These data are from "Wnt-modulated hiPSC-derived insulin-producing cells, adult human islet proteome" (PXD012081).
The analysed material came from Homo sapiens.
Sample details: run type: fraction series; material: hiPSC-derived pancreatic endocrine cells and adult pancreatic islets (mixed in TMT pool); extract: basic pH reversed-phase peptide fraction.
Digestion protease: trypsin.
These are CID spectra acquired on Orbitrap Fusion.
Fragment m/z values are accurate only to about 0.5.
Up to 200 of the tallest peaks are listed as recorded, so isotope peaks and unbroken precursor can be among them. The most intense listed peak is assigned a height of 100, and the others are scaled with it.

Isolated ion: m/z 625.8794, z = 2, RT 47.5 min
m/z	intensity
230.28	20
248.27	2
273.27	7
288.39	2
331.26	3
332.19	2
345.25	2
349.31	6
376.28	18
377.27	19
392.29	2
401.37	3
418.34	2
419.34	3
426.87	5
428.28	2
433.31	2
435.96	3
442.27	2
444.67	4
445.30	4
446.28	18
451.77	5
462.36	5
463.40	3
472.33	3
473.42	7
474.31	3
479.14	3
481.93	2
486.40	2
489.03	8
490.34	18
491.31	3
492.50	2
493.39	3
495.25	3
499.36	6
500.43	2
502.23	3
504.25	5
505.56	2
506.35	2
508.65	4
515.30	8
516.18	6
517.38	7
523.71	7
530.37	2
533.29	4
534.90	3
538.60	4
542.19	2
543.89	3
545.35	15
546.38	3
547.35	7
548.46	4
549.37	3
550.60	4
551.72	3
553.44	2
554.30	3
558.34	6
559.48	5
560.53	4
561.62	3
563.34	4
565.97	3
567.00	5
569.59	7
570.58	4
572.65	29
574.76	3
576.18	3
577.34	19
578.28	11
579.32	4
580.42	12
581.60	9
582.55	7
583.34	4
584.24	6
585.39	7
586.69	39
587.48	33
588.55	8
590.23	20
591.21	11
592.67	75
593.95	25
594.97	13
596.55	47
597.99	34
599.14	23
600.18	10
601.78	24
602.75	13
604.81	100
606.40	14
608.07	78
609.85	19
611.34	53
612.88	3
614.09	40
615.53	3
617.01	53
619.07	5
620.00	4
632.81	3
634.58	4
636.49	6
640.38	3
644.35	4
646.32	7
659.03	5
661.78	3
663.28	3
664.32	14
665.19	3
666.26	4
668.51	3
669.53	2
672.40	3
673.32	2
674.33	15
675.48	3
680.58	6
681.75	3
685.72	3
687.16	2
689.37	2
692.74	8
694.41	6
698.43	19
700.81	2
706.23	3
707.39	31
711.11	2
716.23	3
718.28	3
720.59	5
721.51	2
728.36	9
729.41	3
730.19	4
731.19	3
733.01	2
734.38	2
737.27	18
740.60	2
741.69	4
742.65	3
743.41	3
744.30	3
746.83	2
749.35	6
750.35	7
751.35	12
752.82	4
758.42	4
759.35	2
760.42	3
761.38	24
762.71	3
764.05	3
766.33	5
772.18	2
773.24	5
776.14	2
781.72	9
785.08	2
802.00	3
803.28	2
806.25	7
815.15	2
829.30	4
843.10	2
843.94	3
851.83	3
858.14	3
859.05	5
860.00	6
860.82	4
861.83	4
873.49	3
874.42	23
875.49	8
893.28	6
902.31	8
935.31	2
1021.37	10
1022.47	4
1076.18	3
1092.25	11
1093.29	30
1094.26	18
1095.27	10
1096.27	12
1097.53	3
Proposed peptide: (tmt)-FLSSPNK(tmt)
Estimated probability: 0.90
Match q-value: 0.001
Peak identities: 617.01 (p-H2O++), 761.38 (y5 or b5), 874.42 (y6), 377.27 (b1), 577.34 (b3), 376.28 (y1), 490.34 (y2 or b2), 674.33 (y4), 664.32 (b4), 646.32 (b4-H2O), 462.36 (a2), 665.19 (b4 iso1), 675.48 (y4 iso1)